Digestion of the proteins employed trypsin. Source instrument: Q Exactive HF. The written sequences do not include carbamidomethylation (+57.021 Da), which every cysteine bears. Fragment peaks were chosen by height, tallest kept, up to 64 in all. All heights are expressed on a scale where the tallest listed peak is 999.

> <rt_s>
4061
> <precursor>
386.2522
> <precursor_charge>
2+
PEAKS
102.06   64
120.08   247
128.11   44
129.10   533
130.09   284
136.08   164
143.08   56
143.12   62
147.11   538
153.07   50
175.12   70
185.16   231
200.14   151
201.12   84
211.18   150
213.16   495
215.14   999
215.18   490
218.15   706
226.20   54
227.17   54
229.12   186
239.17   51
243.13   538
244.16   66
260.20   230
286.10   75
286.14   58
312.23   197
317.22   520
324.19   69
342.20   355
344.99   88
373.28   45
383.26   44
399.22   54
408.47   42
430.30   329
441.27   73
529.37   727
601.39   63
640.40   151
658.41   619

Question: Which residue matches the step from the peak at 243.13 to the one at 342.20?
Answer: The spacing comes out at 99.07. That corresponds to valine (V), residue mass 99.07.

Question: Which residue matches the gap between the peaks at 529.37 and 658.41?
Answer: gap=129.04; residue=glutamate (E); residue mass=129.04

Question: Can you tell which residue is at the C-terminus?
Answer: K (lysine).

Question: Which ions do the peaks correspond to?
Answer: 215.14 -> a2, 529.37 -> y5, 218.15 -> y2, 658.41 -> y6, 147.11 -> y1, 243.13 -> b2, 129.10 -> y1-H2O, 317.22 -> y3, 213.16 -> internal VL, 342.20 -> b3, 430.30 -> y4, 130.09 -> y1-NH3, 185.16 -> internal VL-CO, 312.23 -> internal VLV, 229.12 -> internal EV, 200.14 -> y2-H2O, 640.40 -> y6-H2O, 201.12 -> y2-NH3, 441.27 -> internal EVLV, 324.19 -> b3-H2O, 102.06 -> imm(E), 383.26 -> internal VLVA

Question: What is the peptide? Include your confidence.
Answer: LEVLVAK (high)